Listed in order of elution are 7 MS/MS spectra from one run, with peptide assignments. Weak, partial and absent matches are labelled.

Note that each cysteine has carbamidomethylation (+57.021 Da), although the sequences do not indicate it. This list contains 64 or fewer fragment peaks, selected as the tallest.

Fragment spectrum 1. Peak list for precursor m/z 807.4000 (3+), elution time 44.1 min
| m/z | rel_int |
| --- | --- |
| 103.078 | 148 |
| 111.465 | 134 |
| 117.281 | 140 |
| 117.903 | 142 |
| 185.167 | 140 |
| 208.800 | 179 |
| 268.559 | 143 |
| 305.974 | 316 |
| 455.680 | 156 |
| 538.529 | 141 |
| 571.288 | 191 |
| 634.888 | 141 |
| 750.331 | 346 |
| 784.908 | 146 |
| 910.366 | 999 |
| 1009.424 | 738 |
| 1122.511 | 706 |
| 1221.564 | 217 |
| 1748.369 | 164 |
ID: GERDILSNGQQVLVCSQEGSSR isolated at M+1
Posterior probability: 45%
Could also be: GERDILSN[+0.9840]GQQVLVCSQEGSSR (10%)
Neutral mass: 2419.178 Da (M+1 peak)
Ion assignments for the leading candidate: 455.680: y(8)^2+ | 571.288: b(5) | 750.331: y(7) | 910.366: y(8) | 1009.424: y(9) | 1122.511: y(10) | 1221.564: y(11)

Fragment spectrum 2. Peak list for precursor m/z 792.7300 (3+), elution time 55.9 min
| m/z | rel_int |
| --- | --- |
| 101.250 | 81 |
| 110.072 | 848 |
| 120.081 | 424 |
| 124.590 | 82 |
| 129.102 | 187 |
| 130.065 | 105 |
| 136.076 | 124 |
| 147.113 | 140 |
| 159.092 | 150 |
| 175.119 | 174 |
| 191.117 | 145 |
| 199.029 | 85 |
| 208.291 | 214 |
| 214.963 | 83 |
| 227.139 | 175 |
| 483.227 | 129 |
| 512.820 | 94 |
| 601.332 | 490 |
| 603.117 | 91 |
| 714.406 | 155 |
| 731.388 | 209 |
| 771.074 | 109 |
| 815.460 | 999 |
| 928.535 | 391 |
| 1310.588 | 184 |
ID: AFSM[+15.9949]DDRIAWTHITIPESLR isolated at M+1
Posterior probability: 80%
Could also be: AFSMDDRIAW[+15.9949]THITIPESLR isolated at M+1 (10%)
Neutral mass: 2375.168 Da (M+1 peak)
Ion assignments for the leading candidate: 110.072: imm H | 120.081: imm F | 159.092: imm W | 175.119: y(1) | 191.117: a(2) | 601.332: y(5) | 714.406: y(6) | 815.460: y(7) | 928.535: y(8) | 1310.588: b(11)

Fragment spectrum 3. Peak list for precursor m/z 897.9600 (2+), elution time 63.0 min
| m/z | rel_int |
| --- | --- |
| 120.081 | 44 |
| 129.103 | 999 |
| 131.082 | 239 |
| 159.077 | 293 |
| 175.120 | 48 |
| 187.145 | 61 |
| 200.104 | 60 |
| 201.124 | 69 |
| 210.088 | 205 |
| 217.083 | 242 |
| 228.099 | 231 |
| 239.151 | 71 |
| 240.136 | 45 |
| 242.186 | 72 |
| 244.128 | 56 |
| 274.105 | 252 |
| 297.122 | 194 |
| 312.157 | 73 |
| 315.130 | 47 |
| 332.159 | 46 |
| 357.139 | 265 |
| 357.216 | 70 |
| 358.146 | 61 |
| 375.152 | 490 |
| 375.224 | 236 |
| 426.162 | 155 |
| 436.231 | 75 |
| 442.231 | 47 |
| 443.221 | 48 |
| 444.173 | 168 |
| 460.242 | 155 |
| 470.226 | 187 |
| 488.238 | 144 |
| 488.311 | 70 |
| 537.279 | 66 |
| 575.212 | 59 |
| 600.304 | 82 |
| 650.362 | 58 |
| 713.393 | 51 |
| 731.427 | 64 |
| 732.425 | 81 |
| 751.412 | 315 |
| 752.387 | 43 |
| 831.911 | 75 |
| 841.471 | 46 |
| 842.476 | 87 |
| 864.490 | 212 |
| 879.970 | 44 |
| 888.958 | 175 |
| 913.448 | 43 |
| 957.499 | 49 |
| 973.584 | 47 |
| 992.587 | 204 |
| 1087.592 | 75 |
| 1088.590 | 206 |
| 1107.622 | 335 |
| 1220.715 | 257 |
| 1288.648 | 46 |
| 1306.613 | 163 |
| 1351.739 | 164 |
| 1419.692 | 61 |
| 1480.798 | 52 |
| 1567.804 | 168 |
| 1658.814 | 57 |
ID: [+42.0106]-NASEMIDKLTLTFNR
Posterior probability: 85%
Precursor mass error: +4.0 ppm; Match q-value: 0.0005; Neutral mass: 1793.905 Da
Ion assignments: 120.081: imm F | 175.120: y(1) | 200.104: a(2) | 210.088: b(2)-18 | 228.099: b(2) | 297.122: b(3)-18 | 315.130: b(3) | 357.216: int(IDK) | 426.162: b(4)-18 | 436.231: y(3) | 444.173: b(4) | 537.279: y(4) | 575.212: b(5) | 650.362: y(5) | 751.412: y(6) | 864.490: y(7) | 888.958: p-18^2+ | 992.587: y(8) | 1107.622: y(9) | 1220.715: y(10) | 1351.739: y(11) | 1480.798: y(12) | 1567.804: y(13)

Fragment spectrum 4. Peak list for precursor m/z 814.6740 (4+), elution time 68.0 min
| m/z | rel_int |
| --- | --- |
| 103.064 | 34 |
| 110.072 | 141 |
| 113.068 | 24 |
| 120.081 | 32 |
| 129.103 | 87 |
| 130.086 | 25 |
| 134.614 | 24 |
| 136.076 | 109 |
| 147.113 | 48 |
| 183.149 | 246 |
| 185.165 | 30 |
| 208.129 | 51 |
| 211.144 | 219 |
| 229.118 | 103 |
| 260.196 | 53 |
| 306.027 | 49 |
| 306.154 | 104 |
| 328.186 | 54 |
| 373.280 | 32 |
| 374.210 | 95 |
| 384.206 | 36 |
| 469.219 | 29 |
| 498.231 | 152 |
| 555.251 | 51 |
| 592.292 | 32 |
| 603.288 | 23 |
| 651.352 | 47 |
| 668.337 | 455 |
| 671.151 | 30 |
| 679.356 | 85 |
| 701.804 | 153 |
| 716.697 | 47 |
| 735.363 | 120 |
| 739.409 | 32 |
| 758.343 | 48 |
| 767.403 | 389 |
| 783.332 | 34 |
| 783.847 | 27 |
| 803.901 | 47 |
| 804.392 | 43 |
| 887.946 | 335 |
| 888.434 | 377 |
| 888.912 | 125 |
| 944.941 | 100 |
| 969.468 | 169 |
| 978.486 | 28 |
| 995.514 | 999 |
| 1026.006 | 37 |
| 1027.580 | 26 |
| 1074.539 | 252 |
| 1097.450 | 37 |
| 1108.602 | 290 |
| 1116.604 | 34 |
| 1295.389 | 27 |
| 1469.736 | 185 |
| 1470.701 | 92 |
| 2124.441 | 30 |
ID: [+26.0157]-RAEDGIVLDLPLYPAHPQDFHEVEDLIK
Posterior probability: 70%
Neutral mass: 3254.667 Da
Ion assignments: 110.072: imm H | 120.081: imm F | 129.103: y(1)-18 | 130.086: y(1)-17 | 136.076: imm Y | 147.113: y(1) | 183.149: int(LP-28) | 211.144: int(LP) | 229.118: int(LD) | 260.196: y(2) | 306.154: int(PAH) | 328.186: int(VLD) | 373.280: y(3) | 374.210: int(PLY) | 384.206: b(7)^2+ | 469.219: int(YPAH) | 498.231: b(4) | 555.251: b(5) | 592.292: y(15)^3+ | 651.352: b(12)-17^2+ | 668.337: b(6) | 679.356: int(PLYPAH) | 716.697: y(18)^3+ | 735.363: y(12)^2+ | 739.409: a(7) | 767.403: b(7) | 803.901: y(13)^2+ | 887.946: y(15)^2+ | 969.468: y(16)^2+ | 978.486: b(9)-17 | 995.514: b(9) | 1026.006: y(17)^2+ | 1074.539: y(18)^2+ | 1108.602: b(10) | 1469.736: y(12)

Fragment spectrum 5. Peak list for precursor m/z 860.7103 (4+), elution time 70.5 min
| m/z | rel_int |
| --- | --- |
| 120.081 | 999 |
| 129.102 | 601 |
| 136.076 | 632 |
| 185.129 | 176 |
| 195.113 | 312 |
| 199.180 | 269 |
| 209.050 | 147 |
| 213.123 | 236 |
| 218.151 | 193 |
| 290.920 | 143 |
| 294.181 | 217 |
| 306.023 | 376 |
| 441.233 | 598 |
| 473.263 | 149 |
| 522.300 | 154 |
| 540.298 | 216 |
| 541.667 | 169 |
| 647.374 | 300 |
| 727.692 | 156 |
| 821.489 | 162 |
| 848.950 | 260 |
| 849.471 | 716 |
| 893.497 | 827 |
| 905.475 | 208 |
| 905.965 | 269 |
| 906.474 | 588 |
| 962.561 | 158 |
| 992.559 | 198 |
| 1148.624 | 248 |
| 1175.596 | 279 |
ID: [+26.0157]-VSVEVEKPREELFQLFGYGDVVFVSKDVAK
Posterior probability: 40%
Neutral mass: 3438.812 Da
Ion assignments: 120.081: imm F | 129.102: y(1)-18 | 136.076: imm Y | 185.129: a(2) | 195.113: b(2)-18 | 213.123: b(2) | 218.151: y(2) | 294.181: b(3)-18 | 441.233: b(4) | 522.300: b(5)-18 | 540.298: b(5) | 647.374: y(6) | 848.950: b(14)^2+ | 893.497: y(8) | 905.475: b(15)^2+ | 992.559: y(9)

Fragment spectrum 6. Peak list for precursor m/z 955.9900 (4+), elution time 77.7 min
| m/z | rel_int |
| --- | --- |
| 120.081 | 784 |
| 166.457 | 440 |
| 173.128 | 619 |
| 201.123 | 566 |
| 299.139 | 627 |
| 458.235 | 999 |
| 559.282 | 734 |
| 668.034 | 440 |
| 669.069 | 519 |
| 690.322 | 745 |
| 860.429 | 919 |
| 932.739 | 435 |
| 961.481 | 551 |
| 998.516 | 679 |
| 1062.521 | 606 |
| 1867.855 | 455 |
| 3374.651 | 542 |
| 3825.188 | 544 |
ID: LQQKHPEDVLSYPQLFAAGMLSGVFTTGIMTPGER isolated at M+2
Posterior probability: 30%
Could also be: LQ[+0.9840]QKHPEDVLSYPQLFAAGMLSGVFTTGIMTPGER isolated at M+1 (15%); LQQKHPEDVLSYPQ[+0.9840]LFAAGMLSGVFTTGIMTPGER isolated at M+1 (10%); LQQ[+0.9840]KHPEDVLSYPQLFAAGMLSGVFTTGIMTPGER isolated at M+1 (5%)
Neutral mass: 3819.931 Da (M+2 peak)
Ion assignments for the leading candidate: 120.081: imm F | 173.128: int(LS-28) | 201.123: int(LS) | 458.235: y(4) | 559.282: y(5) | 690.322: y(6) | 860.429: y(8) | 961.481: y(9) | 1062.521: y(10)

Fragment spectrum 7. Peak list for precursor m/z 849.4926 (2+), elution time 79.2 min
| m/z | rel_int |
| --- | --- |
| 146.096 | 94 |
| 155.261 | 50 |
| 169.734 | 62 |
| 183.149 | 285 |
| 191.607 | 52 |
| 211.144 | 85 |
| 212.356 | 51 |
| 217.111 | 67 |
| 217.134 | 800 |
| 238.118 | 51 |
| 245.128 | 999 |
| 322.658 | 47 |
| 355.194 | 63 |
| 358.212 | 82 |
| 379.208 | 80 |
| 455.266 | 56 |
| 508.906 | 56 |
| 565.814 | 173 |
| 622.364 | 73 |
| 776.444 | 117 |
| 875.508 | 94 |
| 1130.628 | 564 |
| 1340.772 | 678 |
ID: [+26.0157]-AFIPLPSAVVQAVFGR
Posterior probability: 35%
Neutral mass: 1696.971 Da
Ion assignments: 183.149: int(IP-28) | 211.144: int(IP) | 217.134: a(2) | 245.128: b(2) | 358.212: b(3) | 379.208: y(3) | 455.266: b(4) | 565.814: y(11)^2+ | 622.364: y(12)^2+ | 776.444: y(7) | 875.508: y(8) | 1130.628: y(11) | 1340.772: y(13)

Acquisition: Material from Homo sapiens was analysed. The protease here was trypsin. Spectra from Q Exactive HF.